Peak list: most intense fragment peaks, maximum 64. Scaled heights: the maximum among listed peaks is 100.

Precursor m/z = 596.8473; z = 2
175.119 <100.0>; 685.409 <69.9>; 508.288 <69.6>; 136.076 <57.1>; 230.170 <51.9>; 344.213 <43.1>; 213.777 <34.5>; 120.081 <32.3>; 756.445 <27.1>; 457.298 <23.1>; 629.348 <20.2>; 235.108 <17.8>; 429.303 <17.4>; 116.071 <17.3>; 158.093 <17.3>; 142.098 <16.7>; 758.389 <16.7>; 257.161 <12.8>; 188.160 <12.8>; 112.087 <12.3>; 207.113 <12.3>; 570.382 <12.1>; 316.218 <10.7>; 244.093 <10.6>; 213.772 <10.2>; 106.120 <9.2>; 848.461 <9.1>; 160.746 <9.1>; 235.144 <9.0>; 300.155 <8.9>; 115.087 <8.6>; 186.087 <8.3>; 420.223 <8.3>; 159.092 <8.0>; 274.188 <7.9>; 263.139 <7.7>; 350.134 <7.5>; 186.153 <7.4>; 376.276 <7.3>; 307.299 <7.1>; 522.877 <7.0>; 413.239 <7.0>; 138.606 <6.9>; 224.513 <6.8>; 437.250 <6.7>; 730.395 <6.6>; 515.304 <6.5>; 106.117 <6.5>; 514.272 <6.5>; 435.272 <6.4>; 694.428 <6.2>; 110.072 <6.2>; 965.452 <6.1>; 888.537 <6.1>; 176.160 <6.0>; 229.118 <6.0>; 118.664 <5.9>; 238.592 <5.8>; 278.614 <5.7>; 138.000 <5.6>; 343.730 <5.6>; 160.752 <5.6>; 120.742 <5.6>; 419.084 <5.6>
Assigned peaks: 112.087: imm R-NH3; 136.076: imm Y; 158.093: y1-NH3; 175.119: y1; 207.113: internal-AY-CO; 229.118: internal-ID; 230.170: whole tag; 235.108: internal-AY; 235.144: internal-YV-CO; 257.161: y2-NH3; 263.139: internal-YV; 274.188: y2; 300.155: internal-IDA; 316.218: a1; 344.213: b1; 350.134: internal-DAY; 413.239: internal-LIDA; 420.223: y3-NH3; 429.303: a2; 437.250: y3; 457.298: b2; 508.288: y4; 570.382: b3; 685.409: b4; 756.445: b5
Putative peptide: [TMT6plex]-NLIDAYVR
Posterior probability: 99%
Molecular formula: C51[13C]4H90N13[15N]O15; Mass error: -1.2 ppm; Share of listed intensity explained: 62%; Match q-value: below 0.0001; Precursor neutral mass: 1191.680 Da; Stretches of unproven order: none

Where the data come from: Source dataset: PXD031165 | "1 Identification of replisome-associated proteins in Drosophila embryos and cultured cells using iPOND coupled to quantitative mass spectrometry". This one is from Drosophila melanogaster. The sample: material: whole embryos; time: 3-5 h after egg laying (post-MZT); extract: iPOND streptavidin pull-down of EdU-labelled nascent chromatin; multiplexed conditions: EdU pulse and thymidine chase replicates. The protease used was trypsin. The peptide ions were fragmented by HCD.